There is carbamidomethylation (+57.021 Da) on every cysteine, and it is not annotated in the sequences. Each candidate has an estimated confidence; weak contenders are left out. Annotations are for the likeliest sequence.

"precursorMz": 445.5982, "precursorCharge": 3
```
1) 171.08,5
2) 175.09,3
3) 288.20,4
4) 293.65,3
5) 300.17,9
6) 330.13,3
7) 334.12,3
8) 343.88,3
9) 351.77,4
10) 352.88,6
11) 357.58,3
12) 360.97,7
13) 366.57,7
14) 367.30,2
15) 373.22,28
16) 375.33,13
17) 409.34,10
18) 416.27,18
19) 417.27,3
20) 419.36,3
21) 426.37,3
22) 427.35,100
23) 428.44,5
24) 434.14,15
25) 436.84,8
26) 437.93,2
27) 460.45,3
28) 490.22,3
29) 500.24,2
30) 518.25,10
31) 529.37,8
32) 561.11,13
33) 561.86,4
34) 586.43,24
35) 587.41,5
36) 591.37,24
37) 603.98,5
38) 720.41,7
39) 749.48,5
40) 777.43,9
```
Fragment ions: {"175.09": "y1 +R", "288.20": "y2 +L", "416.27": "y3 +Q", "529.37": "y4 +L", "603.98": "y10++", "460.45": "b8++", "375.33": "y6++ or b6++", "586.43": "y5 or b5", "417.27": "y3 isotope"}
Call: KKLSEYGLQLR
Posterior probability: 99%
Chemical formula: C60H103N17O17
Calculated mass: 1333.7718 Da
Mass error: +0.7 ppm
Cleavages seen: 5 of 10
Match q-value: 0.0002

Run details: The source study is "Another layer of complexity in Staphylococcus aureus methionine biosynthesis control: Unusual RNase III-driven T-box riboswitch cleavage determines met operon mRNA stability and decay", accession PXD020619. The specimen is from Staphylococcus aureus subsp. aureus str. Newman. Protein cleavage by trypsin. Peptides were fragmented with CID. The fragment scans are low resolution (about ±0.5 m/z).